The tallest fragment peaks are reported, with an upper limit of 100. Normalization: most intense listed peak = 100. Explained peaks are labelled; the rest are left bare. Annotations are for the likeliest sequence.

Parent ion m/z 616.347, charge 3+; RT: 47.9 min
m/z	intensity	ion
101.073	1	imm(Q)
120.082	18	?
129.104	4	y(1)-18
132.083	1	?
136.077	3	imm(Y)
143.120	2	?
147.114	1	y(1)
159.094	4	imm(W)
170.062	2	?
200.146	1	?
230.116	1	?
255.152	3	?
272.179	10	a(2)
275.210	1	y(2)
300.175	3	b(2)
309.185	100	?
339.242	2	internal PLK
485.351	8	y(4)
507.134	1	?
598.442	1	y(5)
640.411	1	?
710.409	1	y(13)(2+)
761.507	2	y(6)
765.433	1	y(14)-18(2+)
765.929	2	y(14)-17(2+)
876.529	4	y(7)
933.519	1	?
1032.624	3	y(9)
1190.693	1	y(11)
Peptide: WIQTQSAGVDYLPLKK
Confidence: 99%
Next best: -
Modifications: none | Formula: C86H135N21O24 | Theoretical neutral mass: 1845.9989 Da | Matched intensity: 28% | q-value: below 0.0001 | Observed mass: 1846.019 Da | Residues whose order the peaks leave open: W1-I2, T4-Q5, S6-A7, G8-V9, P13-L14

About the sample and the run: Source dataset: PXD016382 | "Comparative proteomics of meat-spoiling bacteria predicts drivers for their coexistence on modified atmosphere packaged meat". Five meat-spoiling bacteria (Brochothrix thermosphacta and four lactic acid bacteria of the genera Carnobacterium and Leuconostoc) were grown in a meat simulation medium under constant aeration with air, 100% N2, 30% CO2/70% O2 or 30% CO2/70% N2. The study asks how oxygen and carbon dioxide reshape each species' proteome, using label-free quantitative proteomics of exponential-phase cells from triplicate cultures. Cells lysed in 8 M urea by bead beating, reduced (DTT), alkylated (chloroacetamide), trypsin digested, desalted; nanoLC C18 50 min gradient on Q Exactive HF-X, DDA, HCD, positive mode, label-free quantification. Sample conditions: material: bacterial cells; medium: meat simulation medium; time: exponential growth phase. Protease used: trypsin. Run on Q Exactive HF-X, fragmented with HCD.